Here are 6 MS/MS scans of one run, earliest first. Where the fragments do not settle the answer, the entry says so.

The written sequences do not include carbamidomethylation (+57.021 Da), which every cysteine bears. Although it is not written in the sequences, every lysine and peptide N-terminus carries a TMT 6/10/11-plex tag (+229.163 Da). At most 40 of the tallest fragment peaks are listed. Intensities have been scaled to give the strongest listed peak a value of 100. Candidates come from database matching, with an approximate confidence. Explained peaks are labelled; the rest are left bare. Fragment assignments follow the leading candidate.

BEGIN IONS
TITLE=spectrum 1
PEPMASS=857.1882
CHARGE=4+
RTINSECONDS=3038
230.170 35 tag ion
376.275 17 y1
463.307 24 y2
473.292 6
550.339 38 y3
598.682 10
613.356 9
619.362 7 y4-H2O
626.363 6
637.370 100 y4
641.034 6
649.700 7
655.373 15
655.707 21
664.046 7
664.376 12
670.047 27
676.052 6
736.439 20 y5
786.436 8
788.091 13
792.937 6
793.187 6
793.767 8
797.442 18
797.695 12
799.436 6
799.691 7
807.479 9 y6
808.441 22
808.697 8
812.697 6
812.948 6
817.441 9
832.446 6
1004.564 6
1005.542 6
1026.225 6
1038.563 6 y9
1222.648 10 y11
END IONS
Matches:
1. ERPVQS[Phospho]LKTSRDTS[Phospho]PSSGSAVSSSK, doubtful
2. ERPVQSLKTS[Phospho]RDTS[Phospho]PSSGSAVSSSK, doubtful
3. ERPVQSLKT[Phospho]SRDTS[Phospho]PSSGSAVSSSK, doubtful
4. ERPVQSLKTSRDT[Phospho]S[Phospho]PSSGSAVSSSK, doubtful
Same sequence; the site is what is uncertain.
Neutral mass: 3424.724 Da

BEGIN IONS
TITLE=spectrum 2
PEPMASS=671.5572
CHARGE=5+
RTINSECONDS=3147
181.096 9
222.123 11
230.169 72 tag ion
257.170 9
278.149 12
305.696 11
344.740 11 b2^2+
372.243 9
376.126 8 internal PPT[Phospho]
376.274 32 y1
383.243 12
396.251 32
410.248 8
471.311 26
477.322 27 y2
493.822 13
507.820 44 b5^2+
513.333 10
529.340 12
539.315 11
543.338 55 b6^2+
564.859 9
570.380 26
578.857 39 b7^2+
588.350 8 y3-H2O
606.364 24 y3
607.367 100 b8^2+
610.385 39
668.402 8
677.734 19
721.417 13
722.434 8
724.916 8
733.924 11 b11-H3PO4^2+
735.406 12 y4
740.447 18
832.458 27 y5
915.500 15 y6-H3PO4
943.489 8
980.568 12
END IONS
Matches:
1. TKPTQAAGPSS[Phospho]PQKPPT[Phospho]PEETK, leaning
2. TKPTQAAGPS[Phospho]SPQKPPT[Phospho]PEETK, doubtful
Same sequence; the site is what is uncertain.
Neutral mass: 3352.750 Da

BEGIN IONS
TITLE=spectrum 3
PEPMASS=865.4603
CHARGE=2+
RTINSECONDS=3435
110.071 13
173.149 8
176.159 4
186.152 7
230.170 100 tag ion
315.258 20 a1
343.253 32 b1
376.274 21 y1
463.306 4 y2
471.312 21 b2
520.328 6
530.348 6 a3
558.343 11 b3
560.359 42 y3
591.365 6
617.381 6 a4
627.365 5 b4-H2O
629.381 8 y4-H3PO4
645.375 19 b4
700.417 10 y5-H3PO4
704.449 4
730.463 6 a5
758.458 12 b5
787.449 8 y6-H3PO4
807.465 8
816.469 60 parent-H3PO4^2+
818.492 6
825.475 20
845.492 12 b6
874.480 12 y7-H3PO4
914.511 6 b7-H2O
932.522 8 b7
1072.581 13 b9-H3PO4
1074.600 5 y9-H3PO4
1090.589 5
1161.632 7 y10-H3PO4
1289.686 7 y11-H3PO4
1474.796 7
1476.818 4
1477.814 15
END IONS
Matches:
1. IQSSLSSAS[Phospho]PSK, confident
Theoretical neutral mass: 1728.9065 Da; Precursor error: -0.2 ppm; Neutral mass: 1728.906 Da

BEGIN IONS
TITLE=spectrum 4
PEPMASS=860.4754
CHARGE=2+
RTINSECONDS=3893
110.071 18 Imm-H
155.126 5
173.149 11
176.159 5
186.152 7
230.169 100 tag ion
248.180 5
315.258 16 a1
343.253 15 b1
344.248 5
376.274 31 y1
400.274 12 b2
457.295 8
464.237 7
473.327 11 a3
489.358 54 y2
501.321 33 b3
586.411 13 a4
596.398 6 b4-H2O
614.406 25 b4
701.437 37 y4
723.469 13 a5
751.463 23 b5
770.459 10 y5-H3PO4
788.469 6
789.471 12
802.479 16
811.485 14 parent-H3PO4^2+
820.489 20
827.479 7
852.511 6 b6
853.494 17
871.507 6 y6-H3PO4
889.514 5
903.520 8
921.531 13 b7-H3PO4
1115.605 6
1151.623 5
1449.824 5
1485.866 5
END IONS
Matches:
1. IGTLHTS[Phospho]PDLK, confident
Theoretical neutral mass: 1718.9374 Da; Precursor error: -0.7 ppm; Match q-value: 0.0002; Neutral mass: 1718.936 Da

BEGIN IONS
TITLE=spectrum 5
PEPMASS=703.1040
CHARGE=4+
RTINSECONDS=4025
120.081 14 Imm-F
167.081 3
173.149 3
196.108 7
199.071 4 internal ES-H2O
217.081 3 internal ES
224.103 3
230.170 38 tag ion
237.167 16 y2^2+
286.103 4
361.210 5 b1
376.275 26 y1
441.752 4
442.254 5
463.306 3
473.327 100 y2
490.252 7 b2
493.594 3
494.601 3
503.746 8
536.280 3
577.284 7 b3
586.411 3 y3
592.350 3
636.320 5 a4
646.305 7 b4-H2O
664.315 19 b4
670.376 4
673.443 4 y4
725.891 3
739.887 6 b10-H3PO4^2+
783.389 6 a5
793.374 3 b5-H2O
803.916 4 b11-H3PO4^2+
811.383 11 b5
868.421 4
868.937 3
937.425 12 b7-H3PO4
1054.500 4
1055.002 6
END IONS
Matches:
1. MESSFGS[Phospho]PSKQESSESLPK, fairly confident
2. MESSFGSPS[Phospho]KQESSESLPK, doubtful
Same sequence; the site is what is uncertain.
Theoretical neutral mass: 2808.3861 Da; Precursor error: +0.3 ppm; Neutral mass: 2808.387 Da

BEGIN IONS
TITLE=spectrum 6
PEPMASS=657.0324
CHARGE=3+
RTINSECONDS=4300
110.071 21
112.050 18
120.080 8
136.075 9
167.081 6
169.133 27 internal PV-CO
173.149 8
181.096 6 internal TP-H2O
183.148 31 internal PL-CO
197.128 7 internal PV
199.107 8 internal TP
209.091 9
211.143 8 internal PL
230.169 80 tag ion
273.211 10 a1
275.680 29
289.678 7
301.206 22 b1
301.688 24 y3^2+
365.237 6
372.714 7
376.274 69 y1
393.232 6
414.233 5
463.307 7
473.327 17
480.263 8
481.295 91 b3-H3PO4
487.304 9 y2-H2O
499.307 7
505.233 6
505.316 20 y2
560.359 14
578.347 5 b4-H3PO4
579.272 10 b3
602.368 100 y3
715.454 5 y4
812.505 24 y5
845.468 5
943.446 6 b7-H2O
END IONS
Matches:
1. APT[Phospho]PPSTPVPLPEK, fairly confident
Theoretical neutral mass: 1968.0739 Da; Precursor error: +0.8 ppm; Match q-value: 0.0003; Neutral mass: 1968.075 Da

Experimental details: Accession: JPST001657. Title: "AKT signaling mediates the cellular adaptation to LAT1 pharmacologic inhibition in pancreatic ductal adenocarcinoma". Organism of origin: Homo sapiens. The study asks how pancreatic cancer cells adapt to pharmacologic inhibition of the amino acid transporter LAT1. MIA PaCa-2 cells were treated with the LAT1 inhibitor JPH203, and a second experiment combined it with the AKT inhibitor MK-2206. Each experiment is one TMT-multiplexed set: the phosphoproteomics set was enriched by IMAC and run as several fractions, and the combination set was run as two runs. Peptides were generated by digestion with trypsin. Which instrument? Q Exactive.